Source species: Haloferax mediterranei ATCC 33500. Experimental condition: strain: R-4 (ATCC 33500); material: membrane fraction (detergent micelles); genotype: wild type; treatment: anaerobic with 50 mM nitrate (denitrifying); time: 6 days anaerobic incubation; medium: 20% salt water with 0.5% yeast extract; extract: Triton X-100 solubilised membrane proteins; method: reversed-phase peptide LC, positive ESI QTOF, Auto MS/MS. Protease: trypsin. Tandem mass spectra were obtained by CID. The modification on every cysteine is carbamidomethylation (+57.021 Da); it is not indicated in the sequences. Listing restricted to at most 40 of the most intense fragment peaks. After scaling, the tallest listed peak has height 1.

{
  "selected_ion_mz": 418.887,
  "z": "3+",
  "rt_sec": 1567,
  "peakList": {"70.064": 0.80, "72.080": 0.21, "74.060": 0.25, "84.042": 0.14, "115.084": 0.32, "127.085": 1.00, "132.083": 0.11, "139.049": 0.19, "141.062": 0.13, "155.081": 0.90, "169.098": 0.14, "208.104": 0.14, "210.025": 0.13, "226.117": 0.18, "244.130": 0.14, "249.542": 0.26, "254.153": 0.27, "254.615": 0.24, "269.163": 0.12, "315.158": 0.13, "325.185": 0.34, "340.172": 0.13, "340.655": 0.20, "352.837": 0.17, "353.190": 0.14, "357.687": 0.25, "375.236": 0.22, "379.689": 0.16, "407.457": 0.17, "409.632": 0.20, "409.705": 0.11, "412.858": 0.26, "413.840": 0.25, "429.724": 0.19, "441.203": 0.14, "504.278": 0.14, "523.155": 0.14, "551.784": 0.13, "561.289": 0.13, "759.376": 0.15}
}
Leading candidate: GPAAT(-18.01)VNTGETVR, probability 45% or GPAATVNT(-18.01)GETVR, probability 40%
These differ only in where the modification sits.
Protein match: Copper-containing nitrite reductase (aniA, I3R6L2)
Residues: 251-263
Neutral mass: 1253.639 Da
Interpreted peaks (best match): a2 (127.085), b2 (155.081), imm. P (70.064), internal-AAT(-18.01)V (325.185), imm. T (74.060), y3 (375.236), imm. V (72.080), y8-NH3(2+) (429.724), b3 (226.117), y7-H2O(2+) (379.689), y7-NH3 (759.376), y4-NH3(2+) (244.130), y4 (504.278), internal-PA (169.098), y5 (561.289)